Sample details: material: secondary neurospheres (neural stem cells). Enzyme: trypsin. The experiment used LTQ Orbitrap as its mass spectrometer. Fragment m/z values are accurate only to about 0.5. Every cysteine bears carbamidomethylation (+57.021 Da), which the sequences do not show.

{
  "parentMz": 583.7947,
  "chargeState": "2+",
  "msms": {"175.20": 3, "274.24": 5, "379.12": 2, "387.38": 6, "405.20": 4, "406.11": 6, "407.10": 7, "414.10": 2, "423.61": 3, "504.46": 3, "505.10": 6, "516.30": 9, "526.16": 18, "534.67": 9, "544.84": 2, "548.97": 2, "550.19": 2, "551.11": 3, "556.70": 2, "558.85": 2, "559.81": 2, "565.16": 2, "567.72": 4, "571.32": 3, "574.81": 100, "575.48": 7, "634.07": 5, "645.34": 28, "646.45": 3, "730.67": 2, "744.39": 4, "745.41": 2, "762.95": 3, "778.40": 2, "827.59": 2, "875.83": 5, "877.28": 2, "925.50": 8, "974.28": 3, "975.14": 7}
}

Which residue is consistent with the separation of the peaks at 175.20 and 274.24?
The difference is 99.04, which corresponds to valine (V), residue mass 99.07.

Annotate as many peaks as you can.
{"y1": 175.20, "y2": 274.24, "y3": 387.38, "y4": 516.30, "y5": 645.34, "y6": 744.39, "y7": 925.50, "y7-H3PO4": 827.59, "b3-H2O": 405.20, "b3-NH3": 406.11, "b4-H2O": 504.46, "parent-H3PO4 2+": 534.67, "parent-H2O 2+": 574.81, "y5 iso1": 646.45, "y6 iso1": 745.41}

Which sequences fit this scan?
QIT(ph)VEELVR
Certainty: 0.99

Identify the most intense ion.
That peak, m/z 574.81, is parent-H2O 2+: the whole peptide after loss of water.